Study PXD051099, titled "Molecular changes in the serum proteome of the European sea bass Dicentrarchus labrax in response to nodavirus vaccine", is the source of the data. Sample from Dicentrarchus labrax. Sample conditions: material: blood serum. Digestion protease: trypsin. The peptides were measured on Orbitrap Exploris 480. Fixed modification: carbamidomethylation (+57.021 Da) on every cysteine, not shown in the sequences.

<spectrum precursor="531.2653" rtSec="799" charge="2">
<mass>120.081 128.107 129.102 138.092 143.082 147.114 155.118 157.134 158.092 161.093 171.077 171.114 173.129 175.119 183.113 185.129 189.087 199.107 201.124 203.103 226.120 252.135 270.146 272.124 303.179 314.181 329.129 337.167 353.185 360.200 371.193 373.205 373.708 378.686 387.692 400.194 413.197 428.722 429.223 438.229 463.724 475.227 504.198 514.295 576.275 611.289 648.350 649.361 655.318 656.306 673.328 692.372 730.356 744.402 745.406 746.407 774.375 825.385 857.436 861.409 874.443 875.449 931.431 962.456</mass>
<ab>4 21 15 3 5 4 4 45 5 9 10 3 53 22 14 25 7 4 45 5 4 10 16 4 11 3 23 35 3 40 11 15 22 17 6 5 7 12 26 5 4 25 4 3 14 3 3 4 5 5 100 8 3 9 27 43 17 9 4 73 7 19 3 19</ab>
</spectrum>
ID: VTSTPTN(deam)GQR - 0.99
PTMs: deamidation on N7 | Elemental formula: C42H72N14O18 | Monoisotopic mass: 1060.5149 Da | Precursor error: +1.1 ppm | From protein: Fibronectin (fn1b, A0A8C4NUH6) | Location: 1207-1216 | Species: Dicentrarchus labrax | Order taken from the database: none
Interpreted peaks: 158.092 y1-NH3, 161.093 int TS-CO, 171.077 int TS-H2O, 171.114 int TP-CO, 173.129 a2, 175.119 y1, 183.113 b2-H2O, 189.087 int TS, 199.107 int TP, 201.124 b2, 270.146 b3-H2O, 303.179 y2, 337.167 y6^2+, 360.200 y3, 371.193 b4-H2O, 378.686 y7-H2O^2+, 387.692 y7^2+, 475.227 y4, 576.275 y5, 655.318 y6-H2O, 656.306 y6-NH3, 673.328 y6, 774.375 y7, 861.409 y8, 962.456 y9